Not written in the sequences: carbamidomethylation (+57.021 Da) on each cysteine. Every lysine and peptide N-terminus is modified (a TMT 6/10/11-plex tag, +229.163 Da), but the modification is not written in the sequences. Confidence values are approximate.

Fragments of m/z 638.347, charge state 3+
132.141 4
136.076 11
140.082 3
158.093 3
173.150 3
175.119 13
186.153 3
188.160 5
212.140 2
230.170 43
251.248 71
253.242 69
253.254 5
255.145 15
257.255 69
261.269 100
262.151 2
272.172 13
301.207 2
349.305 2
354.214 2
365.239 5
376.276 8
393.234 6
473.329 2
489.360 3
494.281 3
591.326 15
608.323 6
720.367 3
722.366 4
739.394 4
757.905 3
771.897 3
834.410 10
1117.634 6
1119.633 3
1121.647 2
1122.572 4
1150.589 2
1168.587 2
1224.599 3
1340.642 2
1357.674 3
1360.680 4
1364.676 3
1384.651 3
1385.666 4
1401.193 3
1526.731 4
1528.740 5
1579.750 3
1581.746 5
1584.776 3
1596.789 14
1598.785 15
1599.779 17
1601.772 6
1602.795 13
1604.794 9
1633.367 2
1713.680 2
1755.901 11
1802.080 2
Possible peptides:
- YTNNKNEGYVPR, probability 99%
Mods: only the fixed ones; Elemental formula: C79[13C]8H135N21[15N]2O25; Monoisotopic mass: 1912.0209 Da; Matched intensity: 23%; Backbone bonds with an ion: 10 of 11; Organism: Mytilus galloprovincialis; Neutral mass: 1912.019 Da; Residues whose order the peaks leave open: G8-Y9
Marked peaks:
132.141 4 ?
136.076 11 imm. Y
140.082 3 ?
158.093 3 y1-NH3
173.150 3 ?
175.119 13 y1
186.153 3 ?
188.160 5 ?
212.140 2 ?
230.170 43 cleaved tag
251.248 71 ?
253.242 69 ?
253.254 5 ?
255.145 15 y2-NH3
257.255 69 ?
261.269 100 ?
262.151 2 ?
272.172 13 y2
301.207 2 ?
349.305 2 ?
354.214 2 y3-NH3
365.239 5 a1
376.276 8 ?
393.234 6 b1
473.329 2 ?
489.360 3 ?
494.281 3 b2
591.326 15 y5
608.323 6 b3
720.367 3 y6
722.366 4 b4
739.394 4 ?
757.905 3 ?
771.897 3 b9 2+
834.410 10 y7
1117.634 6 ?
1119.633 3 ?
1121.647 2 ?
1122.572 4 ?
1150.589 2 ?
1168.587 2 ?
1224.599 3 ?
1340.642 2 ?
1357.674 3 ?
1360.680 4 ?
1364.676 3 ?
1384.651 3 ?
1385.666 4 ?
1401.193 3 ?
1526.731 4 ?
1528.740 5 ?
1579.750 3 ?
1581.746 5 ?
1584.776 3 ?
1596.789 14 ?
1598.785 15 ?
1599.779 17 ?
1601.772 6 ?
1602.795 13 ?
1604.794 9 ?
1633.367 2 ?
1713.680 2 ?
1755.901 11 ?
1802.080 2 ?

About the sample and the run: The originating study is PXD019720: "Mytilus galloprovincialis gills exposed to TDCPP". Material from Mytilus galloprovincialis was analysed. The sample: run type: fraction series; material: gills; mixed conditions: control, solvent control (acetone) and TDCPP 10 µg/L at 7 and 28 days; extract: high pH reversed-phase peptide fraction; fraction: fraction 4. Protein cleavage by trypsin. Measured on LTQ Orbitrap Elite.